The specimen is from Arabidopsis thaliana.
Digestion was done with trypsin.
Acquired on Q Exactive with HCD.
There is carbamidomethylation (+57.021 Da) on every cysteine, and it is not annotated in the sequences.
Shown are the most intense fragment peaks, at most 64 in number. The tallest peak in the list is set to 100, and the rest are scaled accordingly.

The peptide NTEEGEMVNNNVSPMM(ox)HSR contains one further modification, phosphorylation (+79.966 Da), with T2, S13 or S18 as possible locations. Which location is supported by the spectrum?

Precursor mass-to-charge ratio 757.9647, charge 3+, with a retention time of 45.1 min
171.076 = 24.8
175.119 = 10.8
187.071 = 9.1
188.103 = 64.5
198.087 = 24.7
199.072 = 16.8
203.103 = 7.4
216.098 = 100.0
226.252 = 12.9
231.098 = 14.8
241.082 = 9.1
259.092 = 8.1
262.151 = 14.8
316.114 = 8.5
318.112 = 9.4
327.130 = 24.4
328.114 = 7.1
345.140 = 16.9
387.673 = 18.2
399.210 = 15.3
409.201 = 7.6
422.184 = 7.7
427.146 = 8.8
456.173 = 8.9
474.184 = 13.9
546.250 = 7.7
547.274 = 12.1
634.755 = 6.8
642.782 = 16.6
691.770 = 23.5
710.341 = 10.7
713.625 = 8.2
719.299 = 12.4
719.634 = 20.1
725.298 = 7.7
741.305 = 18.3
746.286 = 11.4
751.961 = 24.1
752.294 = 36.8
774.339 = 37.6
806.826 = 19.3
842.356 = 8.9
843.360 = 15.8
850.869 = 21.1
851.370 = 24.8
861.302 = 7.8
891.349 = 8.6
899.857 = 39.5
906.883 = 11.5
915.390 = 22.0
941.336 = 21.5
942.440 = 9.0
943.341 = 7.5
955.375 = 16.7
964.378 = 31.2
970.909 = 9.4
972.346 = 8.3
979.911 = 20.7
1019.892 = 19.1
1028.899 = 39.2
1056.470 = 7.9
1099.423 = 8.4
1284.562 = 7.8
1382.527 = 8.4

The modification lies on S13, hence NTEEGEMVNNNVS(ph)PMM(ox)HSR. It is S13, and not S18, that fits y6^2+ at 387.673, y3 at 399.210 and y6 at 774.339. b2 at 216.098, y15^2+ at 899.857 and y17^2+ at 1028.899 can be explained by S13 but not by T2.

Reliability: probable, 90%
Runners-up: NTEEGEMVNNNVS(ph)PM(ox)MHSR - unlikely, 10%
Interpreted peaks under the best match: 175.119 y1, 187.071 internal EG, 188.103 a2, 198.087 b2-18, 199.072 b2-17, 203.103 internal TE-28, 216.098 b2, 231.098 internal TE, 241.082 internal EE-18, 259.092 internal EE, 262.151 y2, 316.114 internal EEG, 318.112 internal GEM, 327.130 b3-18, 328.114 b3-17, 345.140 b3, 387.673 y6^2+, 399.210 y3, 422.184 y7-98^2+, 456.173 b4-18, 474.184 b4, 546.250 y4, 634.755 y10^2+, 642.782 y11-98^2+, 691.770 y11^2+, 710.341 y6-64, 741.305 y12^2+, 751.961 parent-18^3+, 752.294 parent-17^3+, 774.339 y6, 806.826 y13^2+, 843.360 y7-98, 850.869 y15-98^2+, 851.370 y15-98^2+ isotope, 891.349 y15-17^2+, 899.857 y15^2+, 915.390 y16-98^2+, 941.336 y7, 955.375 y16-18^2+, 964.378 y16^2+, 979.911 y17-98^2+, 1019.892 y17-18^2+, 1028.899 y17^2+, 1056.470 y9-98, 1284.562 y11-98, 1382.527 y11